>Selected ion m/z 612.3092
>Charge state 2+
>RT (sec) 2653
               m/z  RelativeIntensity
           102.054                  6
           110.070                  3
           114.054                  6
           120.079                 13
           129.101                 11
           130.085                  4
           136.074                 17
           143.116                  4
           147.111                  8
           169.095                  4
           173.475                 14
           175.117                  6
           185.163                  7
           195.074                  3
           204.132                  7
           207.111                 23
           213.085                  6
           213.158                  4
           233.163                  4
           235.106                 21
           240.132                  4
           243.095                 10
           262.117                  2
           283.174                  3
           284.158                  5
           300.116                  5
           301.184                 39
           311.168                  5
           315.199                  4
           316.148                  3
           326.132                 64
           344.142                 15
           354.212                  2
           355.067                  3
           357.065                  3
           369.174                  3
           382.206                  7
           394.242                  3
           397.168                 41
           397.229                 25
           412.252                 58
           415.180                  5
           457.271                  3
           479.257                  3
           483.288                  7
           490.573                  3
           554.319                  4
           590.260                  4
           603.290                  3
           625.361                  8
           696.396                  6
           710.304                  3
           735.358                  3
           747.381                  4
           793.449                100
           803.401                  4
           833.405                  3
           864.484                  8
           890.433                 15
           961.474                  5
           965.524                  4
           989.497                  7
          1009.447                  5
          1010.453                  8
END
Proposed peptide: AYVSSQMGVPGK (prob. 0.99)
Mods: none; Molecular formula: C53H86N14O17S; Monoisotopic mass: 1222.6016 Da; Share of listed intensity explained: 25%; Stretches of unproven order: A1-Y2, S5-M7, G8-V9
Annotated peaks: 147.11 -> y1 | 204.13 -> y2 | 301.18 -> y3 | 457.27 -> y5 | 803.40 -> y8 | 890.43 -> y9 | 989.50 -> y10 | 235.11 -> b2 | 129.10 -> y1-H2O | 130.09 -> y1-NH3 | 283.17 -> y3-H2O | 284.16 -> y3-NH3 | 207.11 -> a2 | 311.17 -> internal GVPG | 136.07 -> immonium Y

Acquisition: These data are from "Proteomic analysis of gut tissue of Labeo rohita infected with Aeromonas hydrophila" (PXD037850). Species sampled: Labeo rohita. The sample: material: intestine tissue; treatment: vehicle (PBS injection); time: 48 hours post infection. enzyme=trypsin. Instrument used: Orbitrap Fusion. Fragmentation used: HCD.